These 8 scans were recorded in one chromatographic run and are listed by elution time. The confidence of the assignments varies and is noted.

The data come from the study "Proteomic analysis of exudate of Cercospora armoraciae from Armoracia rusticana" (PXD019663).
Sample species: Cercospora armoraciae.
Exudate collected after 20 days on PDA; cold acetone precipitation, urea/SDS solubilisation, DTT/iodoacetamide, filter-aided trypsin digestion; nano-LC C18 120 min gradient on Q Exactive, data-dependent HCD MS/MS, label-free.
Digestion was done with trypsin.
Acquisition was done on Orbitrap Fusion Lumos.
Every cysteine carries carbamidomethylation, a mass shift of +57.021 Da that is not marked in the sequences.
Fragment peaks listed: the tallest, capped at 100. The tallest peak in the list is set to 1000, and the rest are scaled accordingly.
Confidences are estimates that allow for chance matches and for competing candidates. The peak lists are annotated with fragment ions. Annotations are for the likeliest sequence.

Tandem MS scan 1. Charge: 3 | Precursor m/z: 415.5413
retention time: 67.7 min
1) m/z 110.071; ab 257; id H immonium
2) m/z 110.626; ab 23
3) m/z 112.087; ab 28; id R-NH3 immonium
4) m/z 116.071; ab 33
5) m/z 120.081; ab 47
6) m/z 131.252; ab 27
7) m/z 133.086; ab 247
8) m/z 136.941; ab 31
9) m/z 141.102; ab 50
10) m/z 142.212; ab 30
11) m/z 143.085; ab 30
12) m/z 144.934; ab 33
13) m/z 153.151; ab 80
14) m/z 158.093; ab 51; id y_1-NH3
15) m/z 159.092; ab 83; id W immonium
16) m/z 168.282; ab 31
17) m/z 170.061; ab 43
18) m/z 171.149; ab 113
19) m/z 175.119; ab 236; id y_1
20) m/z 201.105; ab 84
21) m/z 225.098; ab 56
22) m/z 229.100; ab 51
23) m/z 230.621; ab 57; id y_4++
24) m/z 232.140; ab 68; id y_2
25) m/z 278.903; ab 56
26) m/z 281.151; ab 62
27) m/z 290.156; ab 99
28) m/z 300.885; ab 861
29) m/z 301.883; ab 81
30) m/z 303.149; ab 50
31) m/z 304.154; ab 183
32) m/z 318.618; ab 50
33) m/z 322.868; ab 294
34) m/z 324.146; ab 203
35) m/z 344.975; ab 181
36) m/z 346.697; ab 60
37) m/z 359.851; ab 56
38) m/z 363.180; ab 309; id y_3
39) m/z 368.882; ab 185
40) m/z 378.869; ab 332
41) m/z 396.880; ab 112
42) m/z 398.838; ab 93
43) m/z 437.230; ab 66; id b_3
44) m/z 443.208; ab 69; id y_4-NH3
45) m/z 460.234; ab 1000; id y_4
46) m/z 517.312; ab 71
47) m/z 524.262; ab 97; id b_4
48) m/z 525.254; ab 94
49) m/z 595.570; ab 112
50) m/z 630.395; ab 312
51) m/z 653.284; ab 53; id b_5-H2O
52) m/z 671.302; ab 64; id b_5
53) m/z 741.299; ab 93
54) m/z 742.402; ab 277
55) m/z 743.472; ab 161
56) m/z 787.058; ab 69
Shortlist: {"LWHSM[+15.9949]IPMGR via the M+1 peak": "near certain"}
Monoisotopic mass: 1242.6002 Da; Share of listed intensity explained: 32%; Bond coverage: 7 of 9; From protein: NADP-dependent mannitol dehydrogenase (CKM354_000525400, A0A9P3FC58); Location: 221-230

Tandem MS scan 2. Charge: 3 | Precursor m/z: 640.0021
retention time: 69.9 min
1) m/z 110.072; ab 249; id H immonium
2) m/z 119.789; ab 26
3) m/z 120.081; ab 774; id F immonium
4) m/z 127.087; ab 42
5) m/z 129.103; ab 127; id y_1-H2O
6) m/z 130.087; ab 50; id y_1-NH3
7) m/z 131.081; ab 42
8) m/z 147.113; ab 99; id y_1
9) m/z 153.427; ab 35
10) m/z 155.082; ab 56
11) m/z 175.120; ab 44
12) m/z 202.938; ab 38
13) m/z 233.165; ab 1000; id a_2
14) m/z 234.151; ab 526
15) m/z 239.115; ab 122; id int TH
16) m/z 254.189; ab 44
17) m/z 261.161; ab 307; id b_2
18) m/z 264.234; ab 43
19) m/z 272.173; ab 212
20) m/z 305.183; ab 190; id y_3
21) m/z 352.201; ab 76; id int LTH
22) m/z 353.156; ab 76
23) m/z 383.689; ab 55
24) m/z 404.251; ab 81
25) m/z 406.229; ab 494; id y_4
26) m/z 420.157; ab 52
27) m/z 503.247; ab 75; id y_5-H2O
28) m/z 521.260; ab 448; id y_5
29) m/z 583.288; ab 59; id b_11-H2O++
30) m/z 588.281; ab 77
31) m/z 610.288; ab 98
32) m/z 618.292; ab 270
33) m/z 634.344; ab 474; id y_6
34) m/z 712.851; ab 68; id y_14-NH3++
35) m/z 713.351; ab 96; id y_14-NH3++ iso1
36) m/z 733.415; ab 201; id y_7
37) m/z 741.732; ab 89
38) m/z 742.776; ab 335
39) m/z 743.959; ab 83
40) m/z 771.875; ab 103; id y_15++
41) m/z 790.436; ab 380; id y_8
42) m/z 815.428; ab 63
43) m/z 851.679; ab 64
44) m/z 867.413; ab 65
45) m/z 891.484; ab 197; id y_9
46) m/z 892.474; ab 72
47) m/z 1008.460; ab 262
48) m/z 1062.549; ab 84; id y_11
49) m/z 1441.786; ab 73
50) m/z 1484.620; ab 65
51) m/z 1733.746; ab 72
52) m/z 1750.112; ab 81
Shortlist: {"IFLTHNQGNTGVLDTASK via the M+2 peak": "near certain"}
Monoisotopic mass: 1914.9799 Da; Share of listed intensity explained: 64%; Bond coverage: 11 of 17; From protein: Ribosome maturation protein SDO1/SBDS N-terminal domain-containing protein (CKM354_000592600, A0A9P3CJS2); Location: 49-66

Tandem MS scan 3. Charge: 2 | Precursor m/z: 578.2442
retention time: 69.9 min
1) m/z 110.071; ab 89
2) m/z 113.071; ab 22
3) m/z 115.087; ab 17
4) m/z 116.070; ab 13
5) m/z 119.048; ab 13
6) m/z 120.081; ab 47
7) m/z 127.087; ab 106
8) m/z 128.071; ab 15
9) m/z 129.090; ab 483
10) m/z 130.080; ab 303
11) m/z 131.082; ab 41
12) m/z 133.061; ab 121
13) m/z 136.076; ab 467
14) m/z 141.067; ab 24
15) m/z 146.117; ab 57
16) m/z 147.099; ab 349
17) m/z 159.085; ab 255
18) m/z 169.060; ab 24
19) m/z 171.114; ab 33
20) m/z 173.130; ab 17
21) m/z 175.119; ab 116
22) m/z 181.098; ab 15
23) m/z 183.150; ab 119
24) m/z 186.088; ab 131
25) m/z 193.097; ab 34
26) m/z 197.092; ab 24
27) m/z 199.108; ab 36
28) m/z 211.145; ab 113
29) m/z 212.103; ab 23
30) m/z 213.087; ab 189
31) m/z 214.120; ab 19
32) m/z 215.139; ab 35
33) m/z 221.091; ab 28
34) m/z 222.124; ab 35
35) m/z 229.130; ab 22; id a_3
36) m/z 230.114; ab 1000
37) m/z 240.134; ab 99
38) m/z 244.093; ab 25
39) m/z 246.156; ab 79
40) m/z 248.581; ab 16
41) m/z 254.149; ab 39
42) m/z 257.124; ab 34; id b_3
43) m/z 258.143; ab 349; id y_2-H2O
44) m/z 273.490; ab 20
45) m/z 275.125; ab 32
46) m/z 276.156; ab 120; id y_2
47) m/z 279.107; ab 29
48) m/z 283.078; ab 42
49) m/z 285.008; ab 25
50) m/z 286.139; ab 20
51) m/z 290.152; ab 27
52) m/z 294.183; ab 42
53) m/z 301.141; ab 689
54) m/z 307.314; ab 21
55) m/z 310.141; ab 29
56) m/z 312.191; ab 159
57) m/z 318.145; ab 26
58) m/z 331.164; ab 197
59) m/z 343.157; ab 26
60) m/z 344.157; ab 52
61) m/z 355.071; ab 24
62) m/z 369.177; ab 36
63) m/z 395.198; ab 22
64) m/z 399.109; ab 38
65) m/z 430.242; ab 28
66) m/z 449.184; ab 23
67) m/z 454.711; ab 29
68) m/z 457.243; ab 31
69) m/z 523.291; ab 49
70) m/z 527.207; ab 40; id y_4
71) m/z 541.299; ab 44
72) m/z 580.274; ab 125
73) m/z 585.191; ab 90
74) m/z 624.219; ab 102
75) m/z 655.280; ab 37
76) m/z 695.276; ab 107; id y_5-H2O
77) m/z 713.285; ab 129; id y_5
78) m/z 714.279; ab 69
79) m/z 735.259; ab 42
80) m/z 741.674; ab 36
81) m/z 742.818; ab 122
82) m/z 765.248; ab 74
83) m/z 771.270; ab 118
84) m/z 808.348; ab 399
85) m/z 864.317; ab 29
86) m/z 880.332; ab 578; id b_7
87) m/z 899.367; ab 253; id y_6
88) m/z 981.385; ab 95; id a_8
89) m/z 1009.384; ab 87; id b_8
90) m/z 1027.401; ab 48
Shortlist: {"AGQWWNDEK with a sodium ion in place of a proton (+21.982 Da) (unlocalised)": "very likely"}

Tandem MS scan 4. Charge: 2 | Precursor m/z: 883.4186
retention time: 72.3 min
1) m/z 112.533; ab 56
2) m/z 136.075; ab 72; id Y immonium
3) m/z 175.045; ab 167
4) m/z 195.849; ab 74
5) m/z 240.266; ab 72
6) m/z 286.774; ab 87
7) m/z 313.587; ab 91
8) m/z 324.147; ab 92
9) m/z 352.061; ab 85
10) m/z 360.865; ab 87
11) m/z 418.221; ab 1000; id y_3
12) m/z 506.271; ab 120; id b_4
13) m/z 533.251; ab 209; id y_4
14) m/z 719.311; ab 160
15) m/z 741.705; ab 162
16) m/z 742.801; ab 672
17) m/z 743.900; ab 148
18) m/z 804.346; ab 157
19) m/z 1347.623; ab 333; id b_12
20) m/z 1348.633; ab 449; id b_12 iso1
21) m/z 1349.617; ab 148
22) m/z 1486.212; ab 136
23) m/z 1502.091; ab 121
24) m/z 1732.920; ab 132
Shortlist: {"VYSRPNAESIDDWGR via the M+1 peak": "toss-up"}

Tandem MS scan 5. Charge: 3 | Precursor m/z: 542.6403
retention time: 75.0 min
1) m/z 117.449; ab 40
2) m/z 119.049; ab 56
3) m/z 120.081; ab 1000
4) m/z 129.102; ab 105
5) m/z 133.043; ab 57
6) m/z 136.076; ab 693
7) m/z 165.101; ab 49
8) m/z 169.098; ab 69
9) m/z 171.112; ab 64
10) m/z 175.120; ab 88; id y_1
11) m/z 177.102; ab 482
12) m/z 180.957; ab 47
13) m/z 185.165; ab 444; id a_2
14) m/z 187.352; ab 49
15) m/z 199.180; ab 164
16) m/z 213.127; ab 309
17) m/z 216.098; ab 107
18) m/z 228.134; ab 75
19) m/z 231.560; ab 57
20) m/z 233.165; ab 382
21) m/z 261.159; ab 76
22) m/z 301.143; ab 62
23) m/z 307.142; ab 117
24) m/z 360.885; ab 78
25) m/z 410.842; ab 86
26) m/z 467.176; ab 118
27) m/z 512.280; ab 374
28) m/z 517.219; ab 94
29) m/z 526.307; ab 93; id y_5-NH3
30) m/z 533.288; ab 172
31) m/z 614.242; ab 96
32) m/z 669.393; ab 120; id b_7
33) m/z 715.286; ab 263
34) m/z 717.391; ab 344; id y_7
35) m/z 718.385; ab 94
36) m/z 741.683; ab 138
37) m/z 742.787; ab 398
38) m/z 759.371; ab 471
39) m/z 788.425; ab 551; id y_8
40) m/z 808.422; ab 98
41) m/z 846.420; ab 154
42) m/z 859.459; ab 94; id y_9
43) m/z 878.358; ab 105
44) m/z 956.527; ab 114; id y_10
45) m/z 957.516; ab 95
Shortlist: {"VLLGATNPAASSPGTIR via the M+1 peak": "likely"}

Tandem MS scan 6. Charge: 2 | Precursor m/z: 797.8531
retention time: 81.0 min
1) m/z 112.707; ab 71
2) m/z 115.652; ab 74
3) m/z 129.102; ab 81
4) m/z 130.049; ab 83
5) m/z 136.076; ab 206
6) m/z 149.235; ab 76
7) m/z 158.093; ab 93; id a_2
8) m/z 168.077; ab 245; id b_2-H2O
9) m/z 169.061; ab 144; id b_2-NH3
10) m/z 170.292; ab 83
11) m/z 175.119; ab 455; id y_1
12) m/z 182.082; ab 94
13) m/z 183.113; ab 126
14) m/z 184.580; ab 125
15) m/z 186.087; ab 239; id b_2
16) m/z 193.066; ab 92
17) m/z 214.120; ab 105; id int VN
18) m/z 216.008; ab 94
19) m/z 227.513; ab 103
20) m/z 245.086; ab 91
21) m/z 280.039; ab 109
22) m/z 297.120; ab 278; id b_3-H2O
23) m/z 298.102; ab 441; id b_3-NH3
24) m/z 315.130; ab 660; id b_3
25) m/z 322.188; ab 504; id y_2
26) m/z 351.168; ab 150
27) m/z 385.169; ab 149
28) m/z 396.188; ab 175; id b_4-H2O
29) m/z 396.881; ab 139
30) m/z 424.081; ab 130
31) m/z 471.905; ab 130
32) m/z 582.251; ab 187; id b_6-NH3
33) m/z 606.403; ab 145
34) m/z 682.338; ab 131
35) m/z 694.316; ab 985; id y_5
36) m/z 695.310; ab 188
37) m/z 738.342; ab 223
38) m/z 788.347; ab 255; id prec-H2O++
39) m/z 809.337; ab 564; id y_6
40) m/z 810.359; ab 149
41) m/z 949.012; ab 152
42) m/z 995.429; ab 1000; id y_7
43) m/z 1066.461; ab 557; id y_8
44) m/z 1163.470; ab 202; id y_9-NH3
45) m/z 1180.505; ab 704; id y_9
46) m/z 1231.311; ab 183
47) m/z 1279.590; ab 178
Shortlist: {"QGEVNAWDNEEFR via the M+1 peak": "near certain"}
Monoisotopic mass: 1592.6855 Da; Share of listed intensity explained: 69%; Bond coverage: 9 of 12

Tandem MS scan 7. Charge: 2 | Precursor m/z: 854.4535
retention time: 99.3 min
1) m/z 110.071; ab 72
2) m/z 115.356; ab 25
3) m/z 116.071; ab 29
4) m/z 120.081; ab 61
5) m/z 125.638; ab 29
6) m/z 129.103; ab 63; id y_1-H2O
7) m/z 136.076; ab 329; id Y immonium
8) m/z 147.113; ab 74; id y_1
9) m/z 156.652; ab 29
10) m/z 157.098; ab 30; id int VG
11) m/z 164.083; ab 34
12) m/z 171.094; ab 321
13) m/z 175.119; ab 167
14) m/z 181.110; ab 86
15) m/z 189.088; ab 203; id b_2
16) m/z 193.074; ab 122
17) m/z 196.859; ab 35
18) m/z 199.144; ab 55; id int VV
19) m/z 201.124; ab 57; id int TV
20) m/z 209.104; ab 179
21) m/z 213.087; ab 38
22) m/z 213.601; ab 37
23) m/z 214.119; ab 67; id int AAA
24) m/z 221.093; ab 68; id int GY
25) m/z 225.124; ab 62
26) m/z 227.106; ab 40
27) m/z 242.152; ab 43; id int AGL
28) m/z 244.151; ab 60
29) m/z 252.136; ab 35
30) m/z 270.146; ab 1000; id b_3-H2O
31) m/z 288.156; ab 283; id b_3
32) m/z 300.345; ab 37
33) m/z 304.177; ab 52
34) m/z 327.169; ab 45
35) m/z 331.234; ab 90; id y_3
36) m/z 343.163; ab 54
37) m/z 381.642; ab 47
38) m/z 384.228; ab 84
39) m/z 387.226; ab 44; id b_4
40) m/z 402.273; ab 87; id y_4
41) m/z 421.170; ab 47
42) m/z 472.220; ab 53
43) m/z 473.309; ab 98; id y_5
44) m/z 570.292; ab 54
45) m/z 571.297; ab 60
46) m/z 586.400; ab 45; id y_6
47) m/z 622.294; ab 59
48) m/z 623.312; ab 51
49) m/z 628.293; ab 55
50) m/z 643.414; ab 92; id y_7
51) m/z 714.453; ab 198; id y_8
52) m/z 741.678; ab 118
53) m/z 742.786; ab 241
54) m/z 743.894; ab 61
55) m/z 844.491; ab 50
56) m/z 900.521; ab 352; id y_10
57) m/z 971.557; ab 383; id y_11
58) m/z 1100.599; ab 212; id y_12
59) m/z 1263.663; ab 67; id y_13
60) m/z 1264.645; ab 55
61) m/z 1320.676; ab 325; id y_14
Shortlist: {"STVVGYEAGEAGLAAALK via the M+1 peak": "near certain"}
Monoisotopic mass: 1705.8887 Da; Share of listed intensity explained: 61%; Bond coverage: 14 of 17

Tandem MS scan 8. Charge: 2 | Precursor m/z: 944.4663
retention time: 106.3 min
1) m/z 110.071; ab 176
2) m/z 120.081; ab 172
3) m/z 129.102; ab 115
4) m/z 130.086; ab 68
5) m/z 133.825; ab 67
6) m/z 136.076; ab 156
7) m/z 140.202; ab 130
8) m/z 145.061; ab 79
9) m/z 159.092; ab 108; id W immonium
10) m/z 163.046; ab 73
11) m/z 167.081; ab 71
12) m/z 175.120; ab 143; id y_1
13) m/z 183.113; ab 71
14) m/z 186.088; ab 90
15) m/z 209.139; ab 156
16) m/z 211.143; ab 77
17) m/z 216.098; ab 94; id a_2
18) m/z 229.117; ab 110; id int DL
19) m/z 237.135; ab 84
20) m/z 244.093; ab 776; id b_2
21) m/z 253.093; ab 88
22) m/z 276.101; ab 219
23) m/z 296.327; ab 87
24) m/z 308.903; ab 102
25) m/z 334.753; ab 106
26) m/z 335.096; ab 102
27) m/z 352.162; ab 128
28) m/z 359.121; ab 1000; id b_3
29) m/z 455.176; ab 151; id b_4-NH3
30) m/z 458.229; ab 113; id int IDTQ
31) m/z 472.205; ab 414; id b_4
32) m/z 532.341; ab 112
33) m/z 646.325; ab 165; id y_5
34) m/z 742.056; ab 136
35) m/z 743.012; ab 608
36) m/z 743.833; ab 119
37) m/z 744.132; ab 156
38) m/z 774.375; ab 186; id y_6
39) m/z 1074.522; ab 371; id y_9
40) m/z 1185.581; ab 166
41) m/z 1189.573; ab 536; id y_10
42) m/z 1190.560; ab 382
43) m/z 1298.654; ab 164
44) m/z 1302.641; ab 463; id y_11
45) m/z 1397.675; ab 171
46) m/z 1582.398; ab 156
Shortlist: {"NEDLIIDTQAQWGEVR via the M+1 peak": "near certain"}
Monoisotopic mass: 1885.9170 Da; Share of listed intensity explained: 50%; Bond coverage: 9 of 15